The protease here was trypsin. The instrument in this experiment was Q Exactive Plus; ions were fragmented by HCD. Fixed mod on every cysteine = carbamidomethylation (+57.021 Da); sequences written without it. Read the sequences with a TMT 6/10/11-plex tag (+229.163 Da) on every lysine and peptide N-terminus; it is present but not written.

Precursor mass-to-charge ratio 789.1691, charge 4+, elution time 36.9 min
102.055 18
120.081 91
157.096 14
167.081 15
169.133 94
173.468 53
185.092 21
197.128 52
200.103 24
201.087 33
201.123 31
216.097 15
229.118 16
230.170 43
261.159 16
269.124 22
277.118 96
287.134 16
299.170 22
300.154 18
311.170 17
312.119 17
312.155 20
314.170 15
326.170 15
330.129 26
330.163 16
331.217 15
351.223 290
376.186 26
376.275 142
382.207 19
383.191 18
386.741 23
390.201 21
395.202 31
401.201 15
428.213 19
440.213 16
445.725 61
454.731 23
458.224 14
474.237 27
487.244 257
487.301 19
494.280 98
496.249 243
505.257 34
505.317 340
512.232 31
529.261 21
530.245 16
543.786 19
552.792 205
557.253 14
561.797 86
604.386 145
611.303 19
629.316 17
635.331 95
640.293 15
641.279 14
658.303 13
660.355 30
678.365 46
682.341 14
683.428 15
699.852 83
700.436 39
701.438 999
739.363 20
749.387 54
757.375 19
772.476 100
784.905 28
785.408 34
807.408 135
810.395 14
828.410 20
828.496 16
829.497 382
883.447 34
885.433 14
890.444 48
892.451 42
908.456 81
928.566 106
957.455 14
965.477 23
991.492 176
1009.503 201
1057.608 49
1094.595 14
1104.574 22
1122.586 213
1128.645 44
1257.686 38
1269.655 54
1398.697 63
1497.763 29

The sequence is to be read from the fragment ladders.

Precursor m/z 789.1691 at 4+ works out to 3152.647 Da neutral mass.

y series, C-terminal end first, starting from the mass of water plus a proton (19.018):
y1 376.275: +357.257 = K(+229.16)
y2 505.317: +129.042 = E
y3 604.386: +99.069 = V
y4 701.438: +97.052 = P
y5 772.476: +71.038 = A
y6 829.497: +57.021 = G
y7 928.566: +99.069 = V
y8 1057.608: +129.042 = E
y9 1128.645: +71.037 = A
y10 1257.686: +129.041 = E
Remainder from the last y ion to MH+: 1895.97 = an unassigned stretch

Starting from a proton (1.007), the b series reads from the N-terminus:
b1 331.217: +330.210 = T with the terminal +229.16
b2 494.280: +163.063 = Y
b4 678.365: +184.085 = a mass that would fit P + S
b5 807.408: +129.043 = E
b6 908.456: +101.048 = T
b7 1009.503: +101.047 = T
b8 1122.586: +113.083 = L/I
b9 1269.655: +147.069 = F
b10 1398.697: +129.042 = E
b11 1497.763: +99.066 = V

Given the precursor mass, the b ion at 1497.763 and the y ion at 1257.686 break bonds that are 399.21 apart: an unassigned stretch

Reading, N- to C-terminus: TY{184.085}ETTLFEV{399.21}EAEVGAPVEK (unresolved stretches are given as masses). Read L as L or I.

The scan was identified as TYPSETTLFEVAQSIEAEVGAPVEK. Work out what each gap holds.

The gap of 184.085 is PS, calculated 184.085.
The gap of 399.21 is AQSI, calculated 399.212.
Its calculated mass is 3152.653 Da, and the precursor gives 3152.647.

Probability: 99%
Fragment ions: 376.275 y1; 505.317 y2; 604.386 y3; 701.438 y4; 351.223 y4++; 772.476 y5; 386.741 y5++; 829.497 y6; 928.566 y7; 1057.608 y8; 1128.645 y9; 1257.686 y10; 331.217 b1; 494.280 b2; 678.365 b4; 807.408 b5; 908.456 b6; 1009.503 b7; 1122.586 b8; 1269.655 b9; 1398.697 b10; 1497.763 b11; 683.428 y4-H2O; 660.355 b4-H2O; 890.444 b6-H2O; 991.492 b7-H2O; 1104.574 b8-H2O; 1094.595 a8; 157.096 int VG; 167.081 int PS-H2O; 169.133 int PV-CO; 185.092 int PS; 197.128 int PV; 200.103 int AQ; 201.087 int EA; 201.123 int SI; 216.097 int QS; 229.118 int EV; 261.159 int LF; 269.124 int AQS-H2O; 277.118 int FE; 287.134 int AQS; 299.170 int VAQ; 300.154 int EVA; 312.119 int EAE-H2O; 312.155 int SIE-H2O; 314.170 int IEA; 326.170 int PVE; 330.129 int EAE; 330.163 int SIE; 376.186 int FEV; 390.201 int LFE; 401.201 int SIEA; 428.213 int EVAQ; 458.224 int QSIE; 629.316 int PSETTL; 102.055 imm. E; 120.081 imm. F; 230.170 whole tag